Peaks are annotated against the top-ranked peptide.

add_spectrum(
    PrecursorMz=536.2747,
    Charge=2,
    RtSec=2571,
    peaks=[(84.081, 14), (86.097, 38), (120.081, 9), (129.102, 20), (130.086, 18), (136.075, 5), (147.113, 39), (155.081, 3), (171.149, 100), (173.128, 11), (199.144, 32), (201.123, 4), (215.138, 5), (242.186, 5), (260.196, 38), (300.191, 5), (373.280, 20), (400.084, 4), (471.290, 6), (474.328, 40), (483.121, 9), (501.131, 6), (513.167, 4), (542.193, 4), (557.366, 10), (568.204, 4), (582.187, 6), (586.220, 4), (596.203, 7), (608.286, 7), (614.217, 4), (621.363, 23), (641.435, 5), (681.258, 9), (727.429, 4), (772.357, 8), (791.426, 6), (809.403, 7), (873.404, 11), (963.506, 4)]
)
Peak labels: 147.11 y1; 260.20 y2; 373.28 y3; 474.33 y4; 621.36 y5; 772.36 y6; 873.40 y7; 199.14 b2; 300.19 b3; 129.10 y1-18; 130.09 y1-17; 242.19 y2-18; 557.37 y5-64; 809.40 y7-64; 681.26 b6-18; 171.15 a2; 173.13 VT-28 internal; 201.12 VT internal; 215.14 TL internal; 400.08 TC[Trioxidation]M[Oxidation] internal; 501.13 TC[Trioxidation]M[Oxidation]T internal; 513.17 C[Trioxidation]M[Oxidation]TL internal; 84.08 K-17 immonium; 86.10 L/I immonium
Match: VVTC[Trioxidation]M[Oxidation]TLLK
Conf.: probable, 90%
Close rivals: none in contention
Molecular formula: C44H82N10O16S2
Monoisotopic mass: 1070.5352 Da
Share of listed intensity explained: 84%
Backbone bonds with an ion: 7 of 8
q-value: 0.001
Protein match: proteasome endopeptidase complex (SMACR_04903, A0A8S8ZRG3)
Location: 105-113
Organism: Sordaria macrospora
Measured neutral mass: 1070.535 Da
Order not fixed by the main ion series: none

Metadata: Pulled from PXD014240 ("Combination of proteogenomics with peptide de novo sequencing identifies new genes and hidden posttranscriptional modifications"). The sample analysed here came from Sordaria macrospora. Enzyme: trypsin.